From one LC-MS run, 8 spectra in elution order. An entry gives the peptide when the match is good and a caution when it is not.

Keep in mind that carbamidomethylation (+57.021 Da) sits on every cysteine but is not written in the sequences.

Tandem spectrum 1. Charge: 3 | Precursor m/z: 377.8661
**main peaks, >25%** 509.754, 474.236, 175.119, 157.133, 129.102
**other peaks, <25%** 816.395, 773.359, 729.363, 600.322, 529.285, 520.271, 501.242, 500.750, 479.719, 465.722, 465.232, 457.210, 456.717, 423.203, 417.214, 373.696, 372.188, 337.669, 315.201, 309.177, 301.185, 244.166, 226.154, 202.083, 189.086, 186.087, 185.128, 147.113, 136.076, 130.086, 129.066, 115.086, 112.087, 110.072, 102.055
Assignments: 102.055 [imm E], 112.087 [imm R-NH3], 157.133 [a2], 175.119 [y1], 185.128 [b2], 186.087 [internal-AN], 202.083 [internal-NS], 309.177 [y5++], 372.188 [parent-NH3+++], 373.696 [y6++], 417.214 [y7++], 465.232 [y8-H2O++], 465.722 [y8-NH3++], 474.236 [y8++], 500.750 [y9-H2O++], 501.242 [y9-NH3++], 509.754 [y9++], 529.285 [y4-NH3], 600.322 [y5-NH3], 729.363 [y6-NH3], 816.395 [y7-NH3]
Candidate sequences:
- LANSEANTRR	99%
Bonds covered: 6 of 9

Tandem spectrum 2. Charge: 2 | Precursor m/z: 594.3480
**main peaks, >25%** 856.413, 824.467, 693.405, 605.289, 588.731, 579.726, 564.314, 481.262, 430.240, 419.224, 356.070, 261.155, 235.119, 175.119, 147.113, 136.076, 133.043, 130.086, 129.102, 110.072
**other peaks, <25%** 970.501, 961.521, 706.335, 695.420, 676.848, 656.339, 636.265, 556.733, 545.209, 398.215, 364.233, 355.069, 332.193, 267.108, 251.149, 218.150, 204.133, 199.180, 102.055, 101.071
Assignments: 102.055 [imm E], 110.072 [imm H], 129.102 [y1-H2O], 130.086 [y1-NH3], 147.113 [y1], 199.180 [a2], 261.155 [y2], 364.233 [b3], 398.215 [y3], 481.262 [y8++], 564.314 [b5], 695.420 [y6], 824.467 [y7], 961.521 [y8]
Candidate sequences:
- LLHEALLHNK	99%
Bonds covered: 7 of 9

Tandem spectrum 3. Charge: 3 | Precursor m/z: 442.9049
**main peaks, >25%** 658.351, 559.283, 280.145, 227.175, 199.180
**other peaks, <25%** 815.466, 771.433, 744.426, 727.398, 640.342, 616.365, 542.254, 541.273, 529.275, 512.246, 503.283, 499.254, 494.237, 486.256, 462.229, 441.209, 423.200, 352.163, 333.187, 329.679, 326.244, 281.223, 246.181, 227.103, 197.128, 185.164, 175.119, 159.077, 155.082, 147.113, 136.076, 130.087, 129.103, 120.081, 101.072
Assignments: 101.072 [imm Q], 129.103 [y1-H2O], 130.087 [y1-NH3], 147.113 [y1], 159.077 [b2], 246.181 [y2], 352.163 [b5-H2O], 423.200 [b6-H2O], 441.209 [b6], 486.256 [y4-NH3], 494.237 [b7-H2O], 503.283 [y4], 512.246 [b7], 616.365 [y5], 727.398 [y6-NH3], 744.426 [y6], 815.466 [y7]
Candidate sequences:
- ASGPGAAAQIQEVK	90%
Bonds covered: 8 of 13

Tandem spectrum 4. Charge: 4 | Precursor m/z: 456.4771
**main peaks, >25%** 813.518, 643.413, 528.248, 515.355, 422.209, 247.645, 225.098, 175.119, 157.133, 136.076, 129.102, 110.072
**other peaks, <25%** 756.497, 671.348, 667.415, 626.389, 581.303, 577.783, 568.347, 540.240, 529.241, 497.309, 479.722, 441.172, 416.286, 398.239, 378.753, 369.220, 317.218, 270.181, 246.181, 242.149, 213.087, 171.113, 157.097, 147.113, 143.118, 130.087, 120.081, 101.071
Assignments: 110.072 [imm H], 136.076 [imm Y], 157.133 [a2], 175.119 [y1], 581.303 [y4]
Candidate sequences:
- AIMAHM(ox)TVEEIYKDR	30%
- AIM(ox)AHMTVEEIYKDR	30%
Too few site-determining ions to place the modification firmly.
Looks chimeric with: VGLQVVAVK/2 at m/z 456.80, with 147.113 [y1], 157.097 [b2], 246.181 [y2], 270.181 [b3], 317.218 [y3], 398.239 [b4], 416.286 [y4], 497.309 [b5], 515.355 [y5], 643.413 [y6], 667.415 [b7], 756.497 [y7], 813.518 [y8]

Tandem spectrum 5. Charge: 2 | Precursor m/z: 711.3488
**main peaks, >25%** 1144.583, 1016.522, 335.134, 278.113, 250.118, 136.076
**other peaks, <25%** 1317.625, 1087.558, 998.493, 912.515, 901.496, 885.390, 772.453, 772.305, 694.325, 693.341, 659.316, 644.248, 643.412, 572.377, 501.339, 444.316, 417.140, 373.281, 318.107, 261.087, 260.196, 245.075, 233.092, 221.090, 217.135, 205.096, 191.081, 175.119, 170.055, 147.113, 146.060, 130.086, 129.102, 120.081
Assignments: 129.102 [y1-H2O], 130.086 [y1-NH3], 136.076 [imm Y], 147.113 [y1], 221.090 [internal-YG], 245.075 [internal-DE], 250.118 [a2], 260.196 [y2], 261.087 [b2-NH3], 278.113 [b2], 318.107 [b3-NH3], 335.134 [b3], 373.281 [y3], 444.316 [y4], 501.339 [y5], 572.377 [y6], 643.412 [y7], 772.453 [y8], 901.496 [y9], 1016.522 [y10], 1087.558 [y11], 1144.583 [y12]
Candidate sequences:
- NYGADEEAAGALLK	99%
Bonds covered: 12 of 13

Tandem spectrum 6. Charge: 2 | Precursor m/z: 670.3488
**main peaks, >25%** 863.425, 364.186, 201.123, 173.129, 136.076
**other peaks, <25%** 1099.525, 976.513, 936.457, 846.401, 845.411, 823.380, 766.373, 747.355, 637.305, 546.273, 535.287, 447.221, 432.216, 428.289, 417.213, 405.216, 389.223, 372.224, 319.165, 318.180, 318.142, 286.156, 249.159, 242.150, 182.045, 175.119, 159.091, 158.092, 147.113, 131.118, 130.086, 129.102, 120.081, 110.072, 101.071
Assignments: 129.102 [y1-H2O], 130.086 [y1-NH3], 136.076 [imm Y], 147.113 [y1], 173.129 [a2], 201.123 [b2], 318.142 [internal-PGY], 318.180 [y3], 364.186 [b3], 417.213 [internal-PGYV], 432.216 [y8++], 447.221 [y4], 766.373 [y7], 845.411 [y8-H2O], 846.401 [y8-NH3], 863.425 [y8], 976.513 [y9]
Candidate sequences:
- SLYIPGYVENGK	99%
Bonds covered: 7 of 11
Looks chimeric with: LQYLWTTCQK/2 at m/z 670.84, with 242.150 [b2], 405.216 [b3], 823.380 [y6], 936.457 [y7], 1099.525 [y8]

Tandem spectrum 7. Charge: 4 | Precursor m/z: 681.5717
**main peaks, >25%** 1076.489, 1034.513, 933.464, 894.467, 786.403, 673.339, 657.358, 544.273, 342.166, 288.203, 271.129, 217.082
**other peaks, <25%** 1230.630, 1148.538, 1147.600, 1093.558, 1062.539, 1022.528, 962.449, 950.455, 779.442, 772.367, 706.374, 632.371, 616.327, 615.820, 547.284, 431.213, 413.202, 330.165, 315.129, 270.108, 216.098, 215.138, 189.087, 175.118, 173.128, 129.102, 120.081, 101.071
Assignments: 101.071 [imm Q], 120.081 [imm F], 129.102 [y1-H2O], 270.108 [b3-H2O], 615.820 [y12++], 616.327 [y12++ 13C], 673.339 [y13++], 706.374 [y7], 772.367 [y15-NH3++], 1062.539 [y10], 1230.630 [y12]
Candidate sequences:
- GTEFAESADAALQSDPALQDAGDTSKK	60%

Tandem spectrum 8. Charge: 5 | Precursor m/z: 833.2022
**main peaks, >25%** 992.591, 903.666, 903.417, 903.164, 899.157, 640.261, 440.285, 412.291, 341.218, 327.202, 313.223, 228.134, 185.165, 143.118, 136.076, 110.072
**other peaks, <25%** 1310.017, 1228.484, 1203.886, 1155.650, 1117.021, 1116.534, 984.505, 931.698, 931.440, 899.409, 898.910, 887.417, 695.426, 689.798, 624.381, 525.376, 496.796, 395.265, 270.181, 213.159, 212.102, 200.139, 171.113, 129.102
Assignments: 110.072 [imm H], 129.102 [y1-H2O], 136.076 [imm Y], 143.118 [a2], 171.113 [b2], 200.139 [a3], 228.134 [b3], 270.181 [internal-GIV], 313.223 [a4], 327.202 [internal-GGIV], 341.218 [b4], 412.291 [a5], 440.285 [b5], 496.796 [y9++], 624.381 [y5], 695.426 [y6], 992.591 [y9], 1116.534 [y18++], 1155.650 [y10], 1203.886 [y30+++]
Candidate sequences:
- LGGIVLPNDGQCHLENNVYTM(ox)SHYYDYPSIAHLVQK	90%
Bonds covered: 10 of 35

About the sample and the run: The sample was taken from Mus musculus. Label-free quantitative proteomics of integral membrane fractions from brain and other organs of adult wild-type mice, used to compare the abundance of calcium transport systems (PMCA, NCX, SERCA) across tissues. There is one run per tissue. Sample conditions: genotype: wild type; material: spleen; extract: integral membrane fraction (carbonate-extracted); time: adult. Peptides were generated by digestion with trypsin.